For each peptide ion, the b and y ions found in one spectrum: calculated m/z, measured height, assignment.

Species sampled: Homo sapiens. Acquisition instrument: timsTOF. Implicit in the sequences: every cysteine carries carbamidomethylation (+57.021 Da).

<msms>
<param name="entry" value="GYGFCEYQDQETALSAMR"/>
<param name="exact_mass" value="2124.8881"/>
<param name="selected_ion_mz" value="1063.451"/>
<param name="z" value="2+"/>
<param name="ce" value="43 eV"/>
<mz>278.1135 306.1594 377.1966 464.2286 577.3126 585.2126 648.3497 714.2552 749.3975 877.3185 878.4400 1005.3771 1006.4986 1120.4041 1121.5255 1248.4626 1249.5841 1377.5052 1412.6475 1541.6901 1662.6741</mz>
<intensity>58 43 53 100 92 62 50 48 47 30 60 71 40 32 23 28 53 60 25 31 22</intensity>
<ann>"b3" "y2" "y3" "y4" "y5" "b5" "y6" "b6" "y7" "b7" "y8" "b8" "y9" "b9" "y10" "b10" "y11" "b11" "y12" "y13" "b14"</ann>
</msms>

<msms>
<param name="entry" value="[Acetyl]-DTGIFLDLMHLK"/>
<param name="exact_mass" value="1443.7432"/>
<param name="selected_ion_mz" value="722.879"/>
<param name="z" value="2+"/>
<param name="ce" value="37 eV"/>
<mz>259.0925 260.1969 316.1139 397.2558 429.1980 528.2963 576.2664 641.3803 756.4073 804.3774 869.4913 917.4615 1016.5598 1129.6438 1185.5609 1186.6653 1287.7130 1298.6449</mz>
<intensity>18 14 100 32 36 11 18 32 51 20 74 26 59 11 11 30 17 8</intensity>
<ann>"b2" "y2" "b3" "y3" "b4" "y4" "b5" "y5" "y6" "b7" "y7" "b8" "y8" "y9" "b10" "y10" "y11" "b11"</ann>
</msms>

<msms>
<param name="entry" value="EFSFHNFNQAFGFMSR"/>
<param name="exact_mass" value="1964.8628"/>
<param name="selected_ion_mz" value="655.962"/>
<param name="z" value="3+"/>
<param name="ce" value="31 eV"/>
<mz>270.6336 393.1915 472.2263 512.2196 540.2599 576.2489 597.2814 611.7675 744.3497 762.3206 815.3868 845.3832 896.3828 909.3890 943.4454 1023.4319 1151.4905</mz>
<intensity>76 22 72 57 52 100 35 61 32 70 41 69 66 16 33 35 23</intensity>
<ann>"y4 2+" "y3" "y8 2+" "b8 2+" "y4" "b9 2+" "y5" "b10 2+" "y6" "b6" "y7" "y14 2+" "b15 2+" "b7" "y8" "b8" "b9"</ann>
</msms>

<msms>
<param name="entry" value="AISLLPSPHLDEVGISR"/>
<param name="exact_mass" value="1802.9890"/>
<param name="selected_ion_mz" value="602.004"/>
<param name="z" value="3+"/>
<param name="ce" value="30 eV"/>
<mz>262.1510 272.1605 432.2565 498.3286 513.2723 531.3250 561.7988 605.3148 653.8411 660.3675 710.3832 715.3879 766.9252 775.3945 810.4412 888.4785 1122.5902</mz>
<intensity>19 26 15 12 38 23 21 20 55 17 40 19 17 8 100 21 12</intensity>
<ann>"y2" "b3" "y4" "b5" "y9 2+" "y5" "y10 2+" "y11 2+" "y12 2+" "y6" "y13 2+" "b14 2+" "y14 2+" "y7" "y15 2+" "y8" "y10"</ann>
</msms>

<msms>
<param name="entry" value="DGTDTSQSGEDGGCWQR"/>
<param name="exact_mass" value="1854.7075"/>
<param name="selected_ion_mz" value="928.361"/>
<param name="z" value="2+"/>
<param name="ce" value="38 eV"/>
<mz>705.2686 706.3090 763.3304 849.3221 1064.4214 1151.4535 1467.5917</mz>
<intensity>71 68 100 91 52 66 77</intensity>
<ann>"b7" "y5" "y6" "b9" "y9" "y10" "y13"</ann>
</msms>

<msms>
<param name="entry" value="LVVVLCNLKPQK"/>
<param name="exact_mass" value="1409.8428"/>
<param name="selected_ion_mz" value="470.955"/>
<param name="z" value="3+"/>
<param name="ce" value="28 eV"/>
<mz>213.1598 312.2282 372.2242 444.2420 500.3191 500.7841 550.3182 599.8525 613.4032 649.3867 727.4461 798.4542 887.4767 1000.5608 1099.6293</mz>
<intensity>32 44 100 51 40 97 36 82 21 19 55 23 23 29 19</intensity>
<ann>"b2" "b3" "y3" "y7 2+" "y4" "y8 2+" "y9 2+" "y10 2+" "y5" "y11 2+" "y6" "b7" "y7" "y8" "y9"</ann>
</msms>

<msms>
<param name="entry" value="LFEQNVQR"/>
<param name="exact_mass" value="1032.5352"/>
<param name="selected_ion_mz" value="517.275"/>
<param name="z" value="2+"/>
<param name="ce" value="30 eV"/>
<mz>261.1598 303.1775 390.2024 402.2459 516.2889 518.2609 632.3038 644.3475 731.3723 773.3900 920.4584</mz>
<intensity>12 12 4 4 31 7 5 17 5 100 45</intensity>
<ann>"b2" "y2" "b3" "y3" "y4" "b4" "b5" "y5" "b6" "y6" "y7"</ann>
</msms>